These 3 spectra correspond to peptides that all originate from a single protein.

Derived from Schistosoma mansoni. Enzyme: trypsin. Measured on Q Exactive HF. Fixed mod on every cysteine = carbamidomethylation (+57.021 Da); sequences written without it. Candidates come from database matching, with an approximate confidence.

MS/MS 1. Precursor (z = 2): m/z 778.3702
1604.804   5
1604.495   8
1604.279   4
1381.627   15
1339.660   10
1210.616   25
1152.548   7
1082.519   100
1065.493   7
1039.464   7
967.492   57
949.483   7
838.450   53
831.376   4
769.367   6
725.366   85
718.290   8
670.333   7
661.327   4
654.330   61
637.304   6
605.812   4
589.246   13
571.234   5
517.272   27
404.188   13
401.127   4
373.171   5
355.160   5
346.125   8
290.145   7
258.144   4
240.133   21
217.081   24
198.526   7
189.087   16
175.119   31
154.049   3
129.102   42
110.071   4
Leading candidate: SEEKDELAHLNDR, high
Ion assignments:
110.071 immonium H
175.119 y1
189.087 a2
217.081 b2
240.133 int. EK-H2O
258.144 int. EK
290.145 y2
346.125 b3
355.160 int. EKD-H2O
373.171 int. EKD
404.188 y3
517.272 y4
571.234 b5-H2O
589.246 b5
605.812 y10(2+)
637.304 y5-NH3
654.330 y5
661.327 y11-H2O(2+)
670.333 y11(2+)
718.290 b6
725.366 y6
769.367 prec-H2O(2+)
831.376 b7
838.450 y7
949.483 y8-H2O
967.492 y8
1039.464 b9
1065.493 y9-NH3
1082.519 y9
1152.548 b10
1210.616 y10
1339.660 y11
1381.627 b12

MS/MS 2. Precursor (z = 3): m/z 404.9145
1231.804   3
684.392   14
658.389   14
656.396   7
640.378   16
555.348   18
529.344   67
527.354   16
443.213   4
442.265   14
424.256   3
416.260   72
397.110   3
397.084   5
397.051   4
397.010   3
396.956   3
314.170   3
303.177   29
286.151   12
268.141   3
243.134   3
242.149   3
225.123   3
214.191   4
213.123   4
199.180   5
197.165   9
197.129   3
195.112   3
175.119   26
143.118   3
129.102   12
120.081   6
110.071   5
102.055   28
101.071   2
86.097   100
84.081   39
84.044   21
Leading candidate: KIAELELLQR, high
Ion assignments:
84.044 immonium E-H2O
84.081 immonium K-NH3
86.097 immonium L/I
101.071 immonium Q
102.055 immonium E
175.119 y1
213.123 b4-NH3(2+)
214.191 a2
225.123 int. EL-H2O
242.149 int. LQ
243.134 int. EL
286.151 y2-NH3
303.177 y2
314.170 int. IAE
416.260 y3
424.256 b4-H2O
442.265 b4
443.213 int. AELE
527.354 a5
529.344 y4
555.348 b5
640.378 y5-H2O
656.396 a6
658.389 y5
684.392 b6

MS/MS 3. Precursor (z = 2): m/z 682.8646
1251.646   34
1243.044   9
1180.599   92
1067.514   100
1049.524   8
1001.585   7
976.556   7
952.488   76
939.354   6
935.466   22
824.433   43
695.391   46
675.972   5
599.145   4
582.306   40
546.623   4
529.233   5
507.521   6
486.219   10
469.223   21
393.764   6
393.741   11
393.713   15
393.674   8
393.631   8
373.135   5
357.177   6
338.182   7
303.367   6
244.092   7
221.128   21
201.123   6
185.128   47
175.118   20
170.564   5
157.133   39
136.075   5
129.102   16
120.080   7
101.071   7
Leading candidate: IALDQEILMYR, high
Ion assignments:
101.071 immonium Q
136.075 immonium Y
157.133 a2
175.118 y1
185.128 b2
244.092 int. DQ
338.182 y2
357.177 int. LDQ
373.135 int. DQE
469.223 y3
486.219 int. LDQE
582.306 y4
695.391 y5
824.433 y6
935.466 y7-NH3
952.488 y7
1067.514 y8
1180.599 y9
1251.646 y10

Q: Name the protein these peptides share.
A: LTD domain-containing protein (A0A5K4FFR4).

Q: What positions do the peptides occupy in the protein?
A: SEEKDELAHLNDR (59-71), KIAELELLQR (328-337), IALDQEILMYR (386-396).

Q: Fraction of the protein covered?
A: 34 of the 593 residues, or 6%.